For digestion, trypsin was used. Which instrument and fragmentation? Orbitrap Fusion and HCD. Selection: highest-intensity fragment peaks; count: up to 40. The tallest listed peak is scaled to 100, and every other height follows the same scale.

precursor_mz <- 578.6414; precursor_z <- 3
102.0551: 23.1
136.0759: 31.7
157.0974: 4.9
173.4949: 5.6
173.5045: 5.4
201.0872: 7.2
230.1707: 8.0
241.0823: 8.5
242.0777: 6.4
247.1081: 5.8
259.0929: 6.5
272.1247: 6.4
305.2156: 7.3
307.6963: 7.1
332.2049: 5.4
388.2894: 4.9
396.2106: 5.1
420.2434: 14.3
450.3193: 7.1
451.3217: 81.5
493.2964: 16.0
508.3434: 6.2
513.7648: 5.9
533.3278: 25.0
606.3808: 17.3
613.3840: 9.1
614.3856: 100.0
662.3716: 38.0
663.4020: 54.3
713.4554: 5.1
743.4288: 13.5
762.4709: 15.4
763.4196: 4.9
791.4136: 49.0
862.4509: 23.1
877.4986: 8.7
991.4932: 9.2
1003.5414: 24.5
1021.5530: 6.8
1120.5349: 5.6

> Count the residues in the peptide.
A total of 9 residues.

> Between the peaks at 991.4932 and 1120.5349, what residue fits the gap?
Subtraction gives 129.0417, which matches the residue mass of glutamate (E) (129.0426).

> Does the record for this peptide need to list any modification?
Yes, list a TMTpro tag on the N-terminus and a TMTpro tag on K9.

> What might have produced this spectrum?
1) [+304.2071]-DLEEAEEYK[+304.2071] (prob. 0.99)

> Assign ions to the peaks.
mz,ion
614.3856,y2
451.3217,y1
791.4136,b4
662.3716,b3
136.0759,immonium Y
533.3278,b2
102.0551,immonium E
862.4509,b5
420.2434,b1
743.4288,y3
991.4932,b6
241.0823,int(EE-H2O)
305.2156,cleaved tag
201.0872,int(EA)
307.6963,y2++
259.0929,int(EE)
1120.5349,b7
763.4196,a4
Likely also present: [+304.2071]-STIGVDGSVYK[+304.2071] (3+, m/z 578.67): b2 493.2964, b3 606.3808, b4 663.4020, y3 713.4554, b5 762.4709, b6 877.4986, b8 1021.5530